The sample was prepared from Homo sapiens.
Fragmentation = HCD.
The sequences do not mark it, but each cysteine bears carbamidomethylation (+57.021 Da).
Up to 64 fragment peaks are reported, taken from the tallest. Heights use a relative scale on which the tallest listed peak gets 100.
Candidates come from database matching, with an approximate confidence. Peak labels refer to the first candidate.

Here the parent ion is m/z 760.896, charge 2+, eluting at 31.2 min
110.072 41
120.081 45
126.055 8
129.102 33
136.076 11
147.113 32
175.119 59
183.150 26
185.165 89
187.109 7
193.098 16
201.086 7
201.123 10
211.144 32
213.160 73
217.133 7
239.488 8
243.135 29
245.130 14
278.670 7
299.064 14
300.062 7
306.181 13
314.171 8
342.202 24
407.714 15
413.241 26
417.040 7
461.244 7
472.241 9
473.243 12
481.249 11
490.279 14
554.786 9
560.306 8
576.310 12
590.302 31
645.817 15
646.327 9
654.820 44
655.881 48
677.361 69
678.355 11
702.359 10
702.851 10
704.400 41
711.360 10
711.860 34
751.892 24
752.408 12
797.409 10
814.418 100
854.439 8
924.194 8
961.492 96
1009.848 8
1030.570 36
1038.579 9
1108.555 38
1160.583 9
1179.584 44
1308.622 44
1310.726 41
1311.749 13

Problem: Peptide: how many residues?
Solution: Number of residues: 13.

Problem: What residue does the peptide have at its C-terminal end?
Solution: R, that is, arginine.

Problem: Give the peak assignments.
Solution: y1 +R (175.119) | y5 (576.310) | y6 +T (677.361) | y7 +H (814.418) | y7²⁺ (407.714) | y8 +F (961.492) | y8²⁺ (481.249) | y9 +F (1108.555) | y9²⁺ (554.786) | y10 +A (1179.584) | y10²⁺ (590.302) | y11 +E (1308.622) | y11²⁺ (654.820) | y12²⁺ +L (711.360) | b2 +VL (213.160) | b3 +E (342.202) | b4 +A (413.241) | b5 +F (560.306) | b8²⁺ +FHT (473.243) | b10 +QS (1160.583) | y8-H2O²⁺ (472.241) | y11-H2O²⁺ (645.817) | y12-H2O²⁺ (702.359) | y12-NH3²⁺ (702.851) | a2 (185.165) | parent-H2O²⁺ (751.892) | SV internal (187.109) | EA internal (201.086) | LE internal (243.135) | LEA internal (314.171) | imm(H) (110.072) | imm(F) (120.081)

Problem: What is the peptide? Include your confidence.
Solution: VLEAFFHTQSSVR (prob. 99%)

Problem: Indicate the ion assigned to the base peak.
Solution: Assignment for m/z 814.418: y7, i.e. the last 7 residues (HTQSSVR), charge 1+.